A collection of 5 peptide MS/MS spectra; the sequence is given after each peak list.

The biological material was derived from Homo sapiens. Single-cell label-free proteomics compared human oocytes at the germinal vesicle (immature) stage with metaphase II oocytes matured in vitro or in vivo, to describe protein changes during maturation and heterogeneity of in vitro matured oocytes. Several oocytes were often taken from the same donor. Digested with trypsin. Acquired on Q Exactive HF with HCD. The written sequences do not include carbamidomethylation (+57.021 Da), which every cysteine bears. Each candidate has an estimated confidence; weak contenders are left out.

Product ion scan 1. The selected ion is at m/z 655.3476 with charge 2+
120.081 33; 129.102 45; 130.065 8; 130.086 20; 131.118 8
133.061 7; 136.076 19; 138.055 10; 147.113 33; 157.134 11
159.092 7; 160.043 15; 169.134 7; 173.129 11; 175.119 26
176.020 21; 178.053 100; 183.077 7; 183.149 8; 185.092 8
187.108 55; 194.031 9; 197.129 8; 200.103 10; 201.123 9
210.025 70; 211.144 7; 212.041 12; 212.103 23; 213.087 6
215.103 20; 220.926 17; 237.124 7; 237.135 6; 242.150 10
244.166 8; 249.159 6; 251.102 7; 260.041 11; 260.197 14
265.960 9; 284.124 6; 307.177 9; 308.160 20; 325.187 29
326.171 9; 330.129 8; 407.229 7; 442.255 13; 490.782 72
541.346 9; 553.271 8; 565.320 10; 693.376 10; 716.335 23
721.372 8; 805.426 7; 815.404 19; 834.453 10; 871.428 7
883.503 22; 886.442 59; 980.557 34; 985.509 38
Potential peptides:
  NPLVAVYYTNR	confident
Modifications: none
Chemical formula: C60H92N16O17
Order not shown by the fragments: N1-P2, Y8-N10
Fragment annotation: immonium Y 136.08, y1 175.12, b2 212.10, b3-H2O 307.18, b3-NH3 308.16, b3 325.19, b4-NH3 407.23, y4 553.27, y5 716.34, y6 815.40, y7 886.44, y8 985.51

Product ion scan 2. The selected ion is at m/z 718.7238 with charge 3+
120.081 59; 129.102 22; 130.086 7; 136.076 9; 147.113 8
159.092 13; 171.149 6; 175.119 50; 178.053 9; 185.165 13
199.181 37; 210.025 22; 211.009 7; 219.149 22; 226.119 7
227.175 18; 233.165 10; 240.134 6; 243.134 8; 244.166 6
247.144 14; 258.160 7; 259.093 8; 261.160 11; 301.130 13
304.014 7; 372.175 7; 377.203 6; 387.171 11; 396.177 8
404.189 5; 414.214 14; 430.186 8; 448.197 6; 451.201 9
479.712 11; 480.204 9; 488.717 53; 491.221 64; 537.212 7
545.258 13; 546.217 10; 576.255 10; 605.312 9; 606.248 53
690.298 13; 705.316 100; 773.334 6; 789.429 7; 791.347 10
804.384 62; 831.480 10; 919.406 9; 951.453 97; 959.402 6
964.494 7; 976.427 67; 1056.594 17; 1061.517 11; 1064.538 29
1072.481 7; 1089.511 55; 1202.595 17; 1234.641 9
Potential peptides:
  LLEEIEEKNPQLIIDTEK	probable
Modifications: none
Chemical formula: C95H160N22O34
Order not shown by the fragments: E3-N9, P10-Q11, I14-D15, T16-E17
Fragment annotation: y1-H2O 129.10, y1-NH3 130.09, y1 147.11, a2 199.18, b2 227.18, y3 377.20, y5 605.31, y7 831.48, y16++ 964.49, y9 1056.59

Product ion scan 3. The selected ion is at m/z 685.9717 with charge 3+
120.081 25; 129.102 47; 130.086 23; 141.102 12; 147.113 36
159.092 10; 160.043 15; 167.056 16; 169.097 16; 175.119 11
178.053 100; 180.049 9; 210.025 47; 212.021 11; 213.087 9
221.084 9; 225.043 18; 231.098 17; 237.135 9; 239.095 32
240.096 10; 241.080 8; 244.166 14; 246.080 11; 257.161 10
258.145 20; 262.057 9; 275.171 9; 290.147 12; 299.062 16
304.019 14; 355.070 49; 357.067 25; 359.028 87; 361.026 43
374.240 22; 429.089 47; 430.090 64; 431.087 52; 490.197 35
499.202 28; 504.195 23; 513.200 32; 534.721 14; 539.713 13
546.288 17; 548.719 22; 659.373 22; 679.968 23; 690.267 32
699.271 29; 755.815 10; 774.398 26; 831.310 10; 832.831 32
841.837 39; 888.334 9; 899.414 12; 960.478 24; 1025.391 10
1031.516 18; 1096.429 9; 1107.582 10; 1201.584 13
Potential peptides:
  EEGEDRDGHAWDIGDVQK	confident
Modifications: none
Chemical formula: C85H126N26O34
Order not shown by the fragments: G3-D7, G14-D15
Fragment annotation: y1-H2O 129.10, y1-NH3 130.09, y1 147.11, immonium W 159.09, a2 231.10, b2-H2O 241.08, y2-H2O 257.16, y2-NH3 258.15, y2 275.17, y3 374.24, b9-H2O++ 504.20, b9++ 513.20, b10-H2O++ 539.71, y5 546.29, b10++ 548.72, y6 659.37, parent-H2O+++ 679.97, b12-H2O++ 690.27, b12++ 699.27, b13++ 755.82, y7 774.40, b7 831.31, b15-H2O++ 832.83, b15++ 841.84, b8 888.33, y16++ 899.41, y8 960.48, b9 1025.39, y9 1031.52, b10 1096.43

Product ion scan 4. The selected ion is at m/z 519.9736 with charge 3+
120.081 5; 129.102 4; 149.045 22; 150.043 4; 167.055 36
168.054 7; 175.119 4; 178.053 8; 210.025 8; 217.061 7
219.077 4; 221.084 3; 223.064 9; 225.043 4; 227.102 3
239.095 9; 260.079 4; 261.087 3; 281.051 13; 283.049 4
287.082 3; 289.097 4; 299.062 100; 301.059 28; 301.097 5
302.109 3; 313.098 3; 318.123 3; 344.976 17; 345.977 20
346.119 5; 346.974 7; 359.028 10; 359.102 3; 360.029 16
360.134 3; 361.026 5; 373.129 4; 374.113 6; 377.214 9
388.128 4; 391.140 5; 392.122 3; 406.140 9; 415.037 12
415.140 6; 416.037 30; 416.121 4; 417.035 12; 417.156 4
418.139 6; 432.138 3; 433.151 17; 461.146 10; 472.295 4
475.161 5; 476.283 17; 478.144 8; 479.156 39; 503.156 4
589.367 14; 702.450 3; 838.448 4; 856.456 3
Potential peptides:
  KVMLPEASLLVTTR	probable
Modifications: none
Chemical formula: C69H124N18O20S
Order not shown by the fragments: K1-L4, P5-S8
Fragment annotation: y1 175.12, y3 377.21, b4 472.30, y4 476.28, y5 589.37, y6 702.45, b8-H2O 838.45, b8 856.46

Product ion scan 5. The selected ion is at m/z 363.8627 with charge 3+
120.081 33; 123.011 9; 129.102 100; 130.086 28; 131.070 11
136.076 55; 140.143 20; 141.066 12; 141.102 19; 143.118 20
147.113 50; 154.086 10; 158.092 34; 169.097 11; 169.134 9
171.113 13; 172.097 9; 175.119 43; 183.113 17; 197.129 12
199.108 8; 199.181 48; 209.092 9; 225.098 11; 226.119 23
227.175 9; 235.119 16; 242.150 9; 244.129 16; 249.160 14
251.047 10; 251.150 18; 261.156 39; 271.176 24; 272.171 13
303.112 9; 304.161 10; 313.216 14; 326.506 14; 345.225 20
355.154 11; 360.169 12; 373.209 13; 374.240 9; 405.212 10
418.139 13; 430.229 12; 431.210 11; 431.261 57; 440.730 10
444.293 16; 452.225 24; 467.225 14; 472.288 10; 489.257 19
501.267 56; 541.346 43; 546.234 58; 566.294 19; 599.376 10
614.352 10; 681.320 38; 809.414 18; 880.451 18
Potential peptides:
  KCAADLGLNK	confident
Modifications: only the fixed ones
Chemical formula: C45H80N14O15S
Order not shown by the fragments: K1-A3
Fragment annotation: y1-H2O 129.10, y1-NH3 130.09, y1 147.11, y2-NH3 244.13, y2 261.16, internal CAA 303.11, b3 360.17, y3 374.24, internal CAAD 418.14, b4 431.21, y4 431.26, b5 546.23